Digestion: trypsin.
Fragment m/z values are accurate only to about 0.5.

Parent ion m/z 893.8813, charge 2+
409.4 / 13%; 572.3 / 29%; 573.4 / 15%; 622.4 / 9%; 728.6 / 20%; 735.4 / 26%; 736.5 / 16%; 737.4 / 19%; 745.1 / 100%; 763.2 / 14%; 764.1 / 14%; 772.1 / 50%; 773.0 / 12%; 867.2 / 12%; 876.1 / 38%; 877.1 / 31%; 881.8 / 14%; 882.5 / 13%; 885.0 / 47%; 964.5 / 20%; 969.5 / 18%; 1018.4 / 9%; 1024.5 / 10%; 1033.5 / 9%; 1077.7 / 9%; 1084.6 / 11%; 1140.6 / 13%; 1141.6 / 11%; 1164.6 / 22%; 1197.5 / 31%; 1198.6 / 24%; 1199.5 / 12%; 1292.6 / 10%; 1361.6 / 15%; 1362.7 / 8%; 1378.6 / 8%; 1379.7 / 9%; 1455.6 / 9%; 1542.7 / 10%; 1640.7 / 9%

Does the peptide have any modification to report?
None.

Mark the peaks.
y14²⁺: 772.1
precursor-H2O²⁺: 885.0
y10: 1197.5
y4: 572.3
y5: 735.4
y10 13C: 1198.6
y13²⁺: 728.6
y7: 969.5
y5 13C: 736.5
b13-NH3: 1361.6
y6: 882.5
y3: 409.4
y9: 1140.6
y9 13C: 1141.6
y14: 1542.7
b15: 1640.7
y13: 1455.6
b13: 1378.6
b13-NH3 13C: 1362.7

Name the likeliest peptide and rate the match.
1. DESSGNGGNSFYYYVK - 0.99

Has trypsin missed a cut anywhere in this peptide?
No, none.

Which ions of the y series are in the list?
y3, y4, y5, y6, y7, y9, y10, y13 and y14.

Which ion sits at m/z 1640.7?
m/z 1640.7 is identified as b15, representing the first 15 residues (DESSGNGGNSFYYYV), charge 1+.